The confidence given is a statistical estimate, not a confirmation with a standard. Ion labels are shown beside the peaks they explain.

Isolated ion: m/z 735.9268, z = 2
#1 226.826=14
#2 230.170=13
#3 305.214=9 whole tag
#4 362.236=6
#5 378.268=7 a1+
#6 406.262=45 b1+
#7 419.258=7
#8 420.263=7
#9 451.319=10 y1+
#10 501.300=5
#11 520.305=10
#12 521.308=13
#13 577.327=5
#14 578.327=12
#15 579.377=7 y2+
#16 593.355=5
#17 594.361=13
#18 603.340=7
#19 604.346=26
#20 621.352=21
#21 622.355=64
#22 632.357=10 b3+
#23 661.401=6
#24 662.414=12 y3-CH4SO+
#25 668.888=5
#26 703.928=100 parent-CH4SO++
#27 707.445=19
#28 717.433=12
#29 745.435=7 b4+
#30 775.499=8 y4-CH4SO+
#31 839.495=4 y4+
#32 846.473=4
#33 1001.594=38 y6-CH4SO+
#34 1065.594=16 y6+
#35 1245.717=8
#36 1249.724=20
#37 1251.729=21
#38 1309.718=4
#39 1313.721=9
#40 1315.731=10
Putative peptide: (+304.21)-TPELM(+15.99)QK(+304.21)
Conf.: almost certain
Mods: a TMTpro tag on the N-terminus, oxidation on M5 and a TMTpro tag on K7
Calculated mass: 1469.8409 Da
Explained intensity: 44%
Backbone bonds with an ion: 5 of 6

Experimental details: The proteins were cleaved with trypsin. Instrument = Orbitrap Fusion Lumos.